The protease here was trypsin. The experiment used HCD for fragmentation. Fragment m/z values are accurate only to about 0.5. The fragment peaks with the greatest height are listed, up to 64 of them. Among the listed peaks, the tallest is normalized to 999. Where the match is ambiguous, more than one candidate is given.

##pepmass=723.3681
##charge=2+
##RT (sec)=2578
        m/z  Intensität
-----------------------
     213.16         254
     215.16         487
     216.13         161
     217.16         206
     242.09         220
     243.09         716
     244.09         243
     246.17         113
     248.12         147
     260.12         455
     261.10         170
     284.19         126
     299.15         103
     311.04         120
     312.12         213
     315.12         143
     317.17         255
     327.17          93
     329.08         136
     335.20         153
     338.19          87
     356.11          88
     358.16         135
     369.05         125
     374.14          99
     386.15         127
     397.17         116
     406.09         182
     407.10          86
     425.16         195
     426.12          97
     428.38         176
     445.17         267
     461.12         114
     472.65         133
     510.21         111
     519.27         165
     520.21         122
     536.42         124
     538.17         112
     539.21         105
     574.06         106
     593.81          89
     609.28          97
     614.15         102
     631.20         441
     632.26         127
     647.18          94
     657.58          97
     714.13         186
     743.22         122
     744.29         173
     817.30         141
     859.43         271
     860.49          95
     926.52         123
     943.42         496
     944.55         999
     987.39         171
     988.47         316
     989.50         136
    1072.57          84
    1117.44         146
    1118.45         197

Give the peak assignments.
* 242.09 = b3
* 246.17 = y2
* 299.15 = y3-H2O
* 311.04 = b4-H2O
* 317.17 = y3
* 329.08 = b4
* 445.17 = y4
* 631.20 = y5
* 632.26 = y5 isotope
* 744.29 = y6
* 859.43 = y7
* 860.49 = y7 isotope
* 988.47 = y8
* 989.50 = y8 isotope
* 1117.44 = y9

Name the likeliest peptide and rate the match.
LGASEEDIWQAVK
Conf.: 99%

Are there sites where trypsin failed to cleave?
Count: 0.

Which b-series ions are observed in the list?
b3 and b4.

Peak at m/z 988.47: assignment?
That peak, m/z 988.47, is y8: the last 8 residues (EDIWQAVK), charge 1+.